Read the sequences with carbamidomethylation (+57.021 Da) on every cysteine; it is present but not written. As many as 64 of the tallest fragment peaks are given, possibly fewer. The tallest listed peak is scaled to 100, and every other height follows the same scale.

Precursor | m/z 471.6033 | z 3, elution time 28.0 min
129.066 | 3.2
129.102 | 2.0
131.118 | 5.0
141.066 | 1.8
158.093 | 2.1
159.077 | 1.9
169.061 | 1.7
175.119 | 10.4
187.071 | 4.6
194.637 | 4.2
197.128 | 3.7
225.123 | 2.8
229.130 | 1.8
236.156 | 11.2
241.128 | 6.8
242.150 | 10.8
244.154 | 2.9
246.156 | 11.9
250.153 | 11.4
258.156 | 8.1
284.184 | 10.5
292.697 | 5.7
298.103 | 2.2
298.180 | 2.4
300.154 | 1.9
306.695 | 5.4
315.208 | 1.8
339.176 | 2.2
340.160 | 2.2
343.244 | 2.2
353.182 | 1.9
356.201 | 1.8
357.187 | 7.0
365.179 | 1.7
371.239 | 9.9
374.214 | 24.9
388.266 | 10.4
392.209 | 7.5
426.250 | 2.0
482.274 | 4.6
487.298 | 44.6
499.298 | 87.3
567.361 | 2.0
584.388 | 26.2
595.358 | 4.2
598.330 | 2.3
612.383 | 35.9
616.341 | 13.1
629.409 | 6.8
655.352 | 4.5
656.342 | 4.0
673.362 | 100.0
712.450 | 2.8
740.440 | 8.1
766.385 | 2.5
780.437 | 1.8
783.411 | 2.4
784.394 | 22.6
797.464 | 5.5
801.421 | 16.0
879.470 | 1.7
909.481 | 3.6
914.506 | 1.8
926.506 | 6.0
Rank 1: TRLQLQGELQAR
Certainty: confident, 99%
Could also be: n/a
Modifications: none
Error: -1.1 ppm
Explained intensity: 86%
Bonds covered: 10 of 11
Precursor neutral mass: 1411.788 Da
Labelled peaks: y6 673.362, b4 499.298, y4 487.298, b5 612.383, a5 584.388, y3 374.214, y7-NH3 784.394, y7 801.421, y5 616.341, y2 246.156, b4 2+ 250.153, LQ internal 242.150, y1 175.119, b3 371.239, b6 740.440, b2 258.156, y7-H2O 2+ 392.209, y3-NH3 357.187, b2-NH3 241.128, b8 926.506, b7 797.464, b5 2+ 306.695, b4-NH3 482.274, GE internal 187.071, y6-H2O 655.352, b5-NH3 595.358, y6-NH3 656.342, b8-NH3 909.481, y4 2+ 244.154, a6 712.450, y7-H2O 783.411, b5-NH3 2+ 298.180, y5-H2O 598.330, a3 343.244, y1-NH3 158.093, GE-CO internal 159.077, GEL internal 300.154, b7-NH3 780.437, y8 914.506, y2-NH3 229.130, y3-H2O 356.201, GE-H2O internal 169.061

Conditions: Sample details: run type: standard. Acquired with HCD fragmentation. Material: synthetic peptides.